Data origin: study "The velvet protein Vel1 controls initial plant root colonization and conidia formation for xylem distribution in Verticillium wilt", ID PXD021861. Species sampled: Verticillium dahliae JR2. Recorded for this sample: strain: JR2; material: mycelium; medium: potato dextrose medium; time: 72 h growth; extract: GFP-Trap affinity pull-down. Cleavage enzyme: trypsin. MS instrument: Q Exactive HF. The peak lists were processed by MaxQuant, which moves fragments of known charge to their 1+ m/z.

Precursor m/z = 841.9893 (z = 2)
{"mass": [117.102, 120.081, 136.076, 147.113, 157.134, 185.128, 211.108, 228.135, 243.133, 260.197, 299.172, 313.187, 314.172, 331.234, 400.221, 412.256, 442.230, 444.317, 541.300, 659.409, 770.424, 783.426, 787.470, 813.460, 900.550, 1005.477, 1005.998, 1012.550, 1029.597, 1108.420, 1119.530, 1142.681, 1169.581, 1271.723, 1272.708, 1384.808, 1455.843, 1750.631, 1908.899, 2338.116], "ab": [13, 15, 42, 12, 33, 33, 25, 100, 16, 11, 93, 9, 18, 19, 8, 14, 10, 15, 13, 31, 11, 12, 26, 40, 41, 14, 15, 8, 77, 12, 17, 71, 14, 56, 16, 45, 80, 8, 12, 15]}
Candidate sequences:
* VQALEIELQSQLALK | 99%
Mods: none
Formula: C75H131N19O24
Precursor mass error: +1.6 ppm
Explained intensity: 77%
Protein: Keratin, type I cytoskeletal 10 (KRT10, P13645)
Position in protein: 372-386
Protein's organism: Homo sapiens
Precursor neutral mass: 1681.964 Da
Specificity: one end was not made by the enzyme
Ions assigned: 147.113 (y1) | 157.134 (int. AL-CO) | 185.128 (int. AL) | 211.108 (b2-NH3) | 228.135 (b2) | 243.133 (int. LE) | 260.197 (y2) | 299.172 (b3) | 313.187 (int. QAL) | 314.172 (int. ALE) | 331.234 (y3) | 400.221 (int. SQLA) | 412.256 (b4) | 442.230 (int. QALE) | 444.317 (y4) | 541.300 (b5) | 659.409 (y6) | 783.426 (b7) | 787.470 (y7) | 900.550 (y8) | 1029.597 (y9) | 1142.681 (y10) | 1271.723 (y11) | 1384.808 (y12) | 1455.843 (y13)